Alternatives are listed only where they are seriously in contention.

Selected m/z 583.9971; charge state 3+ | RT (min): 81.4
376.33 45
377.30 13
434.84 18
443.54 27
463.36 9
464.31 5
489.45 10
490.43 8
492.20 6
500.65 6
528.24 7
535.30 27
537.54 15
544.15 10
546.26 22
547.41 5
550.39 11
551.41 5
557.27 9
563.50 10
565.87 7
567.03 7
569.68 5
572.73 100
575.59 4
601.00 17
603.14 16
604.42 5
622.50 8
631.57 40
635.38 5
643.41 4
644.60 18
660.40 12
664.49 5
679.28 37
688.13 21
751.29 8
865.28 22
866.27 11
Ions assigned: 376.33 y1 +K[TMT6plex]; 489.45 y2 +L; 660.40 y4 +NG; 443.54 y6++ +PQ; 604.42 b3 +[TMT6plex]-NFL; 751.29 b4 +M[Oxidation]; 865.28 b5 +N; 603.14 b8++ +PQN; 631.57 b9++ +G; 688.13 b10++ +L; 643.41 y4-NH3; 463.36 a2; 546.26 y3 or b7++; 377.30 y1 M+1; 866.27 b5 M+1
Proposed sequence: [TMT6plex]-NFLM[Oxidation]NPQNGLK[TMT6plex] (high)
Formula: C72[13C]8H130N18[15N]2O21S
Explained intensity: 43%
Backbone bonds with an ion: 7 of 10
Protein: Ubiquitin-like domain-containing CTD phosphatase 1 (UBLCP1, Q8WVY7)

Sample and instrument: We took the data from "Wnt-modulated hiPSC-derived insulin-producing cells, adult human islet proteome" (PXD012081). The biological material was derived from Homo sapiens. Experimental condition: run type: fraction series; material: hiPSC-derived pancreatic endocrine cells and adult pancreatic islets (mixed in TMT pool); extract: basic pH reversed-phase peptide fraction. The digest was prepared with trypsin. Spectra were acquired by CID fragmentation; the instrument was Orbitrap Fusion. Expect fragment mass errors of up to 0.5 m/z.